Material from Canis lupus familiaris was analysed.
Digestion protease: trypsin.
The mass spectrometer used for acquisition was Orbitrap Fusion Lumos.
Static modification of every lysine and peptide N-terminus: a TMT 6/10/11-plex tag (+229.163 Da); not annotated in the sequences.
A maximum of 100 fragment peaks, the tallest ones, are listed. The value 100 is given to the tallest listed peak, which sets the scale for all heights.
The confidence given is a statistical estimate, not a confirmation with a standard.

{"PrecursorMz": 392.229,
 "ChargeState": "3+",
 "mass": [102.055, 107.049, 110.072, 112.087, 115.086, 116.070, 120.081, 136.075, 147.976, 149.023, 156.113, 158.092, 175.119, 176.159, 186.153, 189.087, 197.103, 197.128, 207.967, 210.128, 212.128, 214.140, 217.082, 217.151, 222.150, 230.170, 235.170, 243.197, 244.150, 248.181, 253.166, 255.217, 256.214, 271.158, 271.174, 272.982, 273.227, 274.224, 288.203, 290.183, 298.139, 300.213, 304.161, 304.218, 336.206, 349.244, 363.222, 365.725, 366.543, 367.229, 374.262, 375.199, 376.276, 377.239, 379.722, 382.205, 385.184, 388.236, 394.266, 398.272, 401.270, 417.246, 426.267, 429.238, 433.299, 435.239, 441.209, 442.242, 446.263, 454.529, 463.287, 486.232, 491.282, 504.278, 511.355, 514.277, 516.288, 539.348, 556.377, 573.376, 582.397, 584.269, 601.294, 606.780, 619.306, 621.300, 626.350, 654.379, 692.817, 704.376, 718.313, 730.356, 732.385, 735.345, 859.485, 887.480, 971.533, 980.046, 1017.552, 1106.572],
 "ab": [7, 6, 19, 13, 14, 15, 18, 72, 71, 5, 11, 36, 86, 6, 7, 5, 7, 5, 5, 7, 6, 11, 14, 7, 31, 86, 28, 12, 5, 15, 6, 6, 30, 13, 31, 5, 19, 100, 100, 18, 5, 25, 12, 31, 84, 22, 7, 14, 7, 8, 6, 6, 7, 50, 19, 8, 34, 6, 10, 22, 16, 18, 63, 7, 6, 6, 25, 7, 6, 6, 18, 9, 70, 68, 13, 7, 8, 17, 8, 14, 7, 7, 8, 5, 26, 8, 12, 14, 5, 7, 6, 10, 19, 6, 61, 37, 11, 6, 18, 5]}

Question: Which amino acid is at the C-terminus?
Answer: Arginine [R].

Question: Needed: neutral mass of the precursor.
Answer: From (m/z − 1.00728) × 3 we get 1173.665 Da.

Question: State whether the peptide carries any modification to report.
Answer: No, none to report.

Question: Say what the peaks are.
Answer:
* 102.055 = imm(E)
* 112.087 = imm(R-NH3)
* 158.092 = y1-NH3
* 175.119 = y1
* 222.150 = b2++
* 230.170 = intact tag
* 271.174 = y2-NH3
* 288.203 = y2
* 336.206 = b4++
* 379.722 = b5++
* 417.246 = y3
* 426.267 = b2-NH3
* 435.239 = b6-H2O++
* 504.278 = y4
* 539.348 = b3-NH3
* 556.377 = b3
* 601.294 = y5-H2O
* 619.306 = y5
* 654.379 = b4-NH3
* 732.385 = y6
* 859.485 = a6
* 887.480 = b6

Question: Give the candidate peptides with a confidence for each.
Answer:
* GRLDSELR (99%)

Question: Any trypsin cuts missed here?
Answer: 1 found, after R2.

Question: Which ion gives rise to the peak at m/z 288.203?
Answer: The peak at m/z 288.203 belongs to y2, i.e. the last 2 residues (LR), charge 1+.

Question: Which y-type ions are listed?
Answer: y1, y2, y3, y4, y5 and y6.

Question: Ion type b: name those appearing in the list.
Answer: b2, b3, b4, b5 and b6.